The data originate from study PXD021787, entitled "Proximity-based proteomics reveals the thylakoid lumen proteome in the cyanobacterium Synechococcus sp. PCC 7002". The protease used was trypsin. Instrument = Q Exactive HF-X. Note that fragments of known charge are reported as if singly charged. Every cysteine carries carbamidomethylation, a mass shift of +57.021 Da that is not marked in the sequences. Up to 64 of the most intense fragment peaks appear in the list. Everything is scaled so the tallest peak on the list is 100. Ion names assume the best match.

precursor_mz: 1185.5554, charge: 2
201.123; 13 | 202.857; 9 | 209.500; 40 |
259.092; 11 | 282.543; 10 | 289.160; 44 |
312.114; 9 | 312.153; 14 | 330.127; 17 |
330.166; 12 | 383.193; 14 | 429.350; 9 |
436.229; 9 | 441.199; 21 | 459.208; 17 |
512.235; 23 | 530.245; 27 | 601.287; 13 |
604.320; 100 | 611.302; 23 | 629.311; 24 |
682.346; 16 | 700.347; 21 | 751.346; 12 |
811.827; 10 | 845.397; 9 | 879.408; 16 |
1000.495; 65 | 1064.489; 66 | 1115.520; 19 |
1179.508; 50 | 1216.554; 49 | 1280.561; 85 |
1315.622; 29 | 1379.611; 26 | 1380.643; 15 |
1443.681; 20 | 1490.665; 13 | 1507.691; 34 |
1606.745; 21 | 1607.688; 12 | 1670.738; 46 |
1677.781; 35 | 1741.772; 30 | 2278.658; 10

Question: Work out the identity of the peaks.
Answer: b2 201.123 | int. EE 259.092 | y3 289.160 | b3-H2O 312.153 | int. EEA 330.127 | b3 330.166 | y4 436.229 | b4-H2O 441.199 | b4 459.208 | b5-H2O 512.235 | b5 530.245 | y6 604.320 | b6-H2O 611.302 | b6 629.311 | b7-H2O 682.346 | b7 700.347 | y7 751.346 | b8-H2O 845.397 | y9 879.408 | y11-CH4SO 1000.495 | y11 1064.489 | y12-CH4SO 1115.520 | y12 1179.508 | y13 1280.561 | y14 1379.611 | y15-CH4SO 1443.681 | y15-NH3 1490.665 | y15 1507.691 | y16-CH4SO 1606.745 | y16 1670.738 | y17-CH4SO 1677.781 | y17 1741.772

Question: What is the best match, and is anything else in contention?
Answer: {"SLEEAVAYQVTN(deam)GQGAM(ox)PAFGGR": "99%"}

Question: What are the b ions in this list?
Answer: b2, b3, b4, b5, b6 and b7.